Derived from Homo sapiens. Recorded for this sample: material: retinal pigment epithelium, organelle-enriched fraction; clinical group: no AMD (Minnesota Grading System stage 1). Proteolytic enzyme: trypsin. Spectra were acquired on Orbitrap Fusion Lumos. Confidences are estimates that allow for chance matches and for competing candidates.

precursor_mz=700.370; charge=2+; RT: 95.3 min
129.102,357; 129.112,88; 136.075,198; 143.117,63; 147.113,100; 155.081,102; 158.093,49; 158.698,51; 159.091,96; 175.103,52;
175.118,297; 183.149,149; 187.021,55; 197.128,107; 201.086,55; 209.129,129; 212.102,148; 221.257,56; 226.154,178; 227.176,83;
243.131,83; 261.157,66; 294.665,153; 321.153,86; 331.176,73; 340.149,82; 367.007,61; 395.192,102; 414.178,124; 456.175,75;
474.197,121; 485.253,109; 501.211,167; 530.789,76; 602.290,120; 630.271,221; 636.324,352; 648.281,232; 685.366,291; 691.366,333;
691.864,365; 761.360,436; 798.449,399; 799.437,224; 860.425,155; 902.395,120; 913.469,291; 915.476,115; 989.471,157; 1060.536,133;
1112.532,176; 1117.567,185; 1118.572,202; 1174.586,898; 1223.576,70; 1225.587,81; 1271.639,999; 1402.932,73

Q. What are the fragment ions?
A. immonium R at 129.11, immonium Y at 136.08, int. PG at 155.08, y1-NH3 at 158.09, y1 at 175.12, b2-NH3 at 209.13, int. PGG at 212.10, b2 at 226.15, int. LF at 261.16, y2-NH3 at 321.15, int. PGGFD at 474.20, y3 at 485.25, b6 at 602.29, y11++ at 636.32, y5 at 685.37, p-H2O++ at 691.37, p-NH3++ at 691.86, y6 at 798.45, y7 at 913.47, y8 at 1060.54, y9 at 1117.57, y9 13C at 1118.57, y10 at 1174.59, y11 at 1271.64

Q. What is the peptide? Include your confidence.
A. KPGGFDISLFYR (secure, 99%)

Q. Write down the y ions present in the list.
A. y1, y3, y5, y6, y7, y8, y9, y10 and y11.

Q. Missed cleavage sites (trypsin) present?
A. No site was missed.

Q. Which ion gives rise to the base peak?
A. The ion observed at m/z 1271.639 is y11. It represents the last 11 residues (PGGFDISLFYR), charge 1+.

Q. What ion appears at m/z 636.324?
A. Peak m/z 636.324 -> y11++: the last 11 residues (PGGFDISLFYR), charge 2+.